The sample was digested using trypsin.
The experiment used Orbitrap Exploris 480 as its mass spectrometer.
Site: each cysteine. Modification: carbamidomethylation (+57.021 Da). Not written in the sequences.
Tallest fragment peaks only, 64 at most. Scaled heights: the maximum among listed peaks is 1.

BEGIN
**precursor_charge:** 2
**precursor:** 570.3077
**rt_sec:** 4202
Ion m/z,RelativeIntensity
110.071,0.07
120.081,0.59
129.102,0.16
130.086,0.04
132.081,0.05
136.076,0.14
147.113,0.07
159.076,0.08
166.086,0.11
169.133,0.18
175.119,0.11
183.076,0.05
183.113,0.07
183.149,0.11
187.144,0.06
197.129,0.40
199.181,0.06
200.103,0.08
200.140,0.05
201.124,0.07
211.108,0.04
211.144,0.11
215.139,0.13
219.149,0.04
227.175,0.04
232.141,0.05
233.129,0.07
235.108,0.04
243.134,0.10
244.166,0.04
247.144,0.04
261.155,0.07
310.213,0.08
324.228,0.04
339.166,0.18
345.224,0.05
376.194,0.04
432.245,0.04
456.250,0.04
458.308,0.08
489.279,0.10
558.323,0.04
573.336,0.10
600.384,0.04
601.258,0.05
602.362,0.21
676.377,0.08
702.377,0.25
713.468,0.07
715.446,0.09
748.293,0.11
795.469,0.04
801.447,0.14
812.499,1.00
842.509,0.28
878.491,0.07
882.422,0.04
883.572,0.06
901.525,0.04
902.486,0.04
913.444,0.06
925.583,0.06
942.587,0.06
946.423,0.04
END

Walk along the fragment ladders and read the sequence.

The 2+ precursor ion, m/z 570.3077, has neutral mass 1138.601 Da.

y series, reading in from the C-terminus, initial value water plus a proton (19.018):
y1 175.119: +156.101 = R
y2 232.141: +57.022 = G
y3 345.224: +113.083 = L/I
y4 458.308: +113.084 = L/I
y5 573.336: +115.028 = D
y6 702.377: +129.041 = E
y7 801.447: +99.070 = V
MH+ - last y ion: 338.16 = a gap, left open

Starting from a proton (1.007), the b series reads from the N-terminus:
b? 211.108: +210.101 = a gap, left open
b? 339.166: +128.058 = Q

Putting the steps together: <210.101>QVEDLLGR. This is not a full sequence. L = Leu or Ile.

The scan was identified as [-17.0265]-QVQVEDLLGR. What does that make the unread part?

210.101 = [-17.0265]-QV (calculated 210.100)
Calculated mass 1138.598 Da; observed 1138.601 Da.

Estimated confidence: 99%
Peak annotations:
y6: 702.377
b3: 339.166
y7: 801.447
y1: 175.119
y5: 573.336
y4: 458.308
a2: 183.113
y3: 345.224
y2: 232.141
b2: 211.108
y8-H2O(2+): 456.250